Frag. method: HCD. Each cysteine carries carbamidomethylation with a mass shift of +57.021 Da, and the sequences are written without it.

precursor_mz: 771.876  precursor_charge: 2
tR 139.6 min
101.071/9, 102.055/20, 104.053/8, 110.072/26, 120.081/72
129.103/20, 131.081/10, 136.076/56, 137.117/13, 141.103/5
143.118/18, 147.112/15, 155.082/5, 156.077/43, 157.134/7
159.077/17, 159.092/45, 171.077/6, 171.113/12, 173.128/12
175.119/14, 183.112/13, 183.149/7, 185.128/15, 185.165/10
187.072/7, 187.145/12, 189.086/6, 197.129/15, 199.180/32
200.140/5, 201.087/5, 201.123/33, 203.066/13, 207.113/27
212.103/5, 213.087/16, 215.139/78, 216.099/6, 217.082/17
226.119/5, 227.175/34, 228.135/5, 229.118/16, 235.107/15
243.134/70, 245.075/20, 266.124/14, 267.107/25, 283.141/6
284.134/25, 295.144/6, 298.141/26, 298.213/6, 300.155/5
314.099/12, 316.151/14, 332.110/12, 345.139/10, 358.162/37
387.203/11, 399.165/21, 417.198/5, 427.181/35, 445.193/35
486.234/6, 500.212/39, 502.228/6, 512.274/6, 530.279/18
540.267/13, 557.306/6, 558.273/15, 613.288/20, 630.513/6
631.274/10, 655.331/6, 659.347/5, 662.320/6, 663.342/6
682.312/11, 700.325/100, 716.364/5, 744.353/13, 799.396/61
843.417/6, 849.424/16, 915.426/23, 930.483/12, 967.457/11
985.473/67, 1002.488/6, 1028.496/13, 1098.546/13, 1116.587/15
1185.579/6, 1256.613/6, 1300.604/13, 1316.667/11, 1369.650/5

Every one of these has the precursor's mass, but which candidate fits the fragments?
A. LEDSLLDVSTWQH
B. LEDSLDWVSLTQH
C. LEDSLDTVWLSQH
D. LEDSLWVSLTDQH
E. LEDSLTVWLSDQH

It is D, LEDSLWVSLTDQH.

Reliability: very high, 99%
Labelled peaks: {"101.07": "immonium Q", "102.06": "immonium E", "110.07": "immonium H", "156.08": "y1", "159.09": "immonium W", "173.13": "internal SL-CO", "183.11": "internal SL-H2O", "189.09": "internal TD-CO", "201.12": "internal SL", "203.07": "internal DS", "215.14": "a2", "217.08": "internal TD", "243.13": "b2", "245.08": "internal ED", "266.12": "y2-H2O", "267.11": "y2-NH3", "284.13": "y2", "298.14": "internal DSL-H2O", "314.10": "internal EDS-H2O", "316.15": "internal DSL", "332.11": "internal EDS", "345.14": "internal TDQ", "358.16": "b3", "387.20": "internal SLW", "399.17": "y3", "417.20": "a4", "427.18": "b4-H2O", "445.19": "b4", "500.21": "y4", "502.23": "internal DSLW", "530.28": "a5", "540.27": "b5-H2O", "558.27": "b5", "613.29": "y5", "682.31": "y6-H2O", "700.33": "y6", "716.36": "a6", "744.35": "b6", "799.40": "y7", "843.42": "b7", "967.46": "y8-H2O", "985.47": "y8", "1098.55": "y9", "1185.58": "y10", "1300.60": "y11", "1369.65": "b12-H2O"}